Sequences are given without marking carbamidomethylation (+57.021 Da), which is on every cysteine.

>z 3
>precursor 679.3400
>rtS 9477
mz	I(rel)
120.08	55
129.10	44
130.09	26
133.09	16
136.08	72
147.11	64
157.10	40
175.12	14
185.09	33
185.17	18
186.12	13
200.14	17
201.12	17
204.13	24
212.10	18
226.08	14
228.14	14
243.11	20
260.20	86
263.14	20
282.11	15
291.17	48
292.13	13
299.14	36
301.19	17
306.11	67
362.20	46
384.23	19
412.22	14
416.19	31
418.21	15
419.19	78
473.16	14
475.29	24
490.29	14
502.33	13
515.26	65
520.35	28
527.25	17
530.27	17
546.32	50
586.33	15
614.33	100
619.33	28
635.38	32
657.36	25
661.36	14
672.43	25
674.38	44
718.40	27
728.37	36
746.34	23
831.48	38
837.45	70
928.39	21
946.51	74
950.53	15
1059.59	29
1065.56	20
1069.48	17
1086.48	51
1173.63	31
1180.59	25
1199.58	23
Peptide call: SRGDVVNQDDLYQALASGK, probability 99%
Formula: C85H138N26O32; Calculated mass: 2034.9970 Da; Precursor error: +0.6 ppm; Intensity explained: 48%; Protein: Glyoxylate reductase/hydroxypyruvate reductase (GRHPR, Q9UBQ7); Protein positions: 244-262; Species: Homo sapiens; Order not fixed by the main ion series: S1-D4
Fragment annotation:
614.33: b6
136.08: imm Y
837.45: y8
515.26: b5
147.11: y1
1086.48: b10
546.32: y6
291.17: y3
362.20: y4
674.38: y7
129.10: y1-18
728.37: b7
416.19: b4
130.09: y1-17
657.36: y7-17
1180.59: y11
204.13: y2
475.29: y5
243.11: NQ internal
1065.56: y10
384.23: QALA internal
586.33: a6
950.53: y9
473.16: NQDD internal
292.13: YQ internal
186.12: y2-18

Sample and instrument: Taxonomy: Homo sapiens. The sample: strain: HEK293T; material: cells; method: Q Exactive, data-dependent MS/MS. The spectra were recorded with HCD fragmentation.